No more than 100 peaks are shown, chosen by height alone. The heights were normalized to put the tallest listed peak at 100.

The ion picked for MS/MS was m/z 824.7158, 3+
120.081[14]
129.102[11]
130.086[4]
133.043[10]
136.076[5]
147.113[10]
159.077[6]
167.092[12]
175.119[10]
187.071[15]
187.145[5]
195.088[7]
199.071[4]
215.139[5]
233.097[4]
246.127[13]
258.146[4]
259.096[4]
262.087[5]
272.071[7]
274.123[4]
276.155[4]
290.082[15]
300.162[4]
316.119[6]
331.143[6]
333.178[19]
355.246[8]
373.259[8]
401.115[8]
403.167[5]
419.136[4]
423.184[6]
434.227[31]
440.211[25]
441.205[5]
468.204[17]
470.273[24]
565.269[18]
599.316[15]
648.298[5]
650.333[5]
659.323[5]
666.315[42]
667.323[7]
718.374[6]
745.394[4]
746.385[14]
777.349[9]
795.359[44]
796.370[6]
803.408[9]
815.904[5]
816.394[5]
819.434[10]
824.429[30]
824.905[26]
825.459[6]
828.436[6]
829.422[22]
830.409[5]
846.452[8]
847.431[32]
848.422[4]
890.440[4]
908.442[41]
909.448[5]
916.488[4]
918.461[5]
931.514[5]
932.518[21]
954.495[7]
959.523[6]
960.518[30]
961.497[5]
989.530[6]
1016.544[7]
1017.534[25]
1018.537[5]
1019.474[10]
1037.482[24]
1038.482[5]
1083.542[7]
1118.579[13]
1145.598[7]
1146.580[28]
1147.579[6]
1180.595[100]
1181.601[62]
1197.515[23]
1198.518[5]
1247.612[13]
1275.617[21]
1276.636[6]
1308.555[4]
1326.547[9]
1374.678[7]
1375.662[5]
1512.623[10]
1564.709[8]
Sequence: VVRN[Deamidated]EFTLGEEC[Carbamidomethyl]ELETMTGEK, 0.98
Mods: deamidation on N4 and carbamidomethylation on C12; Calculated mass: 2471.1196 Da; Neutral mass: 2471.126 Da; Stretches of unproven order: V1-R3
Peak annotations:
- Imm-F, 120.08
- y1-18, 129.10
- y1-17, 130.09
- Imm-C(cam), 133.04
- y1, 147.11
- int. TG, 159.08
- y3(2+), 167.09
- int. GE, 187.07
- int. TL-28, 187.15
- int. TL, 215.14
- int. TM, 233.10
- y2-18, 258.15
- int. EE, 259.10
- int. EC[Carbamidomethyl]-28, 262.09
- int. EC[Carbamidomethyl]-18, 272.07
- y2, 276.16
- int. EC[Carbamidomethyl], 290.08
- b5(2+), 300.16
- y3, 333.18
- b3, 355.25
- int. C[Carbamidomethyl]EL, 403.17
- y4, 434.23
- b4, 470.27
- y5, 565.27
- b5, 599.32
- y6-18, 648.30
- y6, 666.32
- y6 M+1, 667.32
- b6, 746.39
- y7-18, 777.35
- y7, 795.36
- a7, 819.43
- b7-18, 829.42
- b7-17, 830.41
- b7, 847.43
- y8-18, 890.44
- y8, 908.44
- y8 M+1, 909.45
- a8, 932.52
- b8, 960.52
- b9, 1017.53
- b9 M+1, 1018.54
- y9-18, 1019.47
- y9, 1037.48
- y9 M+1, 1038.48
- a10, 1118.58
- b10, 1146.58
- b10 M+1, 1147.58
- y10, 1197.52
- y10 M+1, 1198.52
- b11, 1275.62
- y11-18, 1308.56
- y11, 1326.55
- y13, 1512.62
- b13, 1564.71

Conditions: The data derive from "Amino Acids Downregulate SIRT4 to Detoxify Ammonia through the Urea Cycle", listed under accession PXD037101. The biological source of the sample is Mus musculus. The study asks how amino acids regulate ammonia removal and shows that SIRT4 removes lysine carbamylation from ornithine transcarbamylase (OTC K307) to inactivate it. These two runs are carbamyl-lysine-enriched peptide analyses of mouse liver, used to screen for carbamylated proteins. Experimental condition: material: liver; extract: carbamyl-lysine peptide immunoenrichment. Protease: trypsin. Fragmentation was carried out by HCD, with Orbitrap Fusion Lumos as the instrument.